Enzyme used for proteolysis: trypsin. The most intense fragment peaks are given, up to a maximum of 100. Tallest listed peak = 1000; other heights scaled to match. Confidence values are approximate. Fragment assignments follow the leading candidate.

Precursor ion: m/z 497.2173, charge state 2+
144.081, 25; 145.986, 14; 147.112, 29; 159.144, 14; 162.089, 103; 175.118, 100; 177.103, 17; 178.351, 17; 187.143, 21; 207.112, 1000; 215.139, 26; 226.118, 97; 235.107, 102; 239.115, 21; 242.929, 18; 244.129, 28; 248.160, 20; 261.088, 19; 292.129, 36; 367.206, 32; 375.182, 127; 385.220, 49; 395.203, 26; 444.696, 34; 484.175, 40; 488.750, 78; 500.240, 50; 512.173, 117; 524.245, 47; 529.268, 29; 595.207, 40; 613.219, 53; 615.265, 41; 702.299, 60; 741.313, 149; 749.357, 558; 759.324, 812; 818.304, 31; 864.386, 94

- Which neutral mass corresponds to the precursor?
  992.420 Da [(m/z − 1.00728) × 2].

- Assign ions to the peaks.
  147.112 -> y1+ | 248.160 -> y2+ | 385.220 -> y3+ | 500.240 -> y4+ | 615.265 -> y5+ | 702.299 -> y6+ | 759.324 -> y7+ | 235.107 -> b2+ | 292.129 -> b3+ | 367.206 -> y3-H2O+ | 741.313 -> y7-H2O+ | 444.696 -> y8-H2O++ | 207.112 -> a2+ | 239.115 -> int HT

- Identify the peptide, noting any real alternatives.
  SFGSDDHTK
Match confidence: 0.99
Not ruled out: none close